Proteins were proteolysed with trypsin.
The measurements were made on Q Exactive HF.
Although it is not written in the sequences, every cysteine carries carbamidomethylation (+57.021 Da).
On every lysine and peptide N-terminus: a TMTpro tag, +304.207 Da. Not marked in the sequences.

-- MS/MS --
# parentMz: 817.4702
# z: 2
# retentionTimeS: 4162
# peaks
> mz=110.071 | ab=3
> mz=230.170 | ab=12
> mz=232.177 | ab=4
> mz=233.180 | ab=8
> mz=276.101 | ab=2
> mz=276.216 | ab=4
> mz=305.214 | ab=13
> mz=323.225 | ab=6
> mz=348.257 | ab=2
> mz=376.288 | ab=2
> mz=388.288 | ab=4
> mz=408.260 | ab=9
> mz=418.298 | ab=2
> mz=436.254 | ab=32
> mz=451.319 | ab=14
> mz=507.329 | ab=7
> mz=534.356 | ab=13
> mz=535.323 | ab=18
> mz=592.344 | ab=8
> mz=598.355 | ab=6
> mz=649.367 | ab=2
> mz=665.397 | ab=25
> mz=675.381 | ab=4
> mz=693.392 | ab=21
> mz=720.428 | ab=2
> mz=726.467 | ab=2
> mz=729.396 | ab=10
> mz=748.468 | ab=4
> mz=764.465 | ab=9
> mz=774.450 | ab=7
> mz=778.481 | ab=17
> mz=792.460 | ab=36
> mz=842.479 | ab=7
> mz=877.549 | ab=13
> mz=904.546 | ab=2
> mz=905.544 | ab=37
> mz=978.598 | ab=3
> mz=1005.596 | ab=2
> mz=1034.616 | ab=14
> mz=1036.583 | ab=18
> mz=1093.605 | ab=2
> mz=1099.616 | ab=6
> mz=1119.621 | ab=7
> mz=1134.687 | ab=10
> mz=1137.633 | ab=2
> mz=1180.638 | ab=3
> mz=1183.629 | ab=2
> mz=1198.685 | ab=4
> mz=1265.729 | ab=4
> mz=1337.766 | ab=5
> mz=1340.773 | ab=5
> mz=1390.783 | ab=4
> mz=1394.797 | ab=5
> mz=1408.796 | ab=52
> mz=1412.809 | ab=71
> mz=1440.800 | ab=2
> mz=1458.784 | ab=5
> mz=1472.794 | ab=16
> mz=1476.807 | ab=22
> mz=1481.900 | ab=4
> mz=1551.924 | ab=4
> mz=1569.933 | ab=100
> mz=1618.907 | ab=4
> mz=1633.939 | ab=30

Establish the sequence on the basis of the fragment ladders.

Neutral mass 1632.926 Da (precursor m/z 817.4702, 2+).

y ladder as read from the C-terminus, with water plus a proton (19.018) as the base:
y1 451.319: +432.301 = K(+304.21)
y2 598.355: +147.036 = M(+15.99)
y3 729.396: +131.041 = M
y4 842.479: +113.083 = L/I
y? 1099.616: +257.137 = possibly R + T
y? 1198.685: +99.069 = V
Subtract the last y ion from the whole peptide (MH+): 435.25 = M with the terminal +304.21

b ions, from the N-terminus, starting at a proton (1.007):
b1 436.254: +435.247 = M with the terminal +304.21
b2 535.323: +99.069 = V
b3 592.344: +57.021 = G
b4 693.392: +101.048 = T
b5 792.460: +99.068 = V
b6 905.544: +113.084 = L/I
b7 1036.583: +131.039 = M
b8 1183.629: +147.046 = M(+15.99)
End of the b ladder to MH+ - H2O: 432.29 = K(+304.21)

We match the spectrum to MVGTVIMM[Oxidation]K, calculated mass 1632.926 Da. Telling L from I takes more than these masses.

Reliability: 0.99
What each peak is: 905.544 [b6+] | 792.460 [b5+] | 436.254 [b1+] | 1633.939 [precursor+] | 665.397 [a4+] | 693.392 [b4+] | 535.323 [b2+] | 1036.583 [b7+] | 778.481 [y4-CH4SO+] | 451.319 [y1+] | 305.214 [intact tag] | 534.356 [y2-CH4SO+] | 877.549 [a6+] | 1134.687 [y8-CH4SO+] | 729.396 [y3+] | 408.260 [a1+] | 764.465 [a5+] | 592.344 [b3+] | 507.329 [a2+] | 842.479 [y4+] | 1119.621 [b8-CH4SO+] | 774.450 [b5-H2O+] | 1099.616 [y7+] | 598.355 [y2+] | 1198.685 [y8+] | 675.381 [b4-H2O+] | 978.598 [y6-CH4SO+] | 1183.629 [b8+]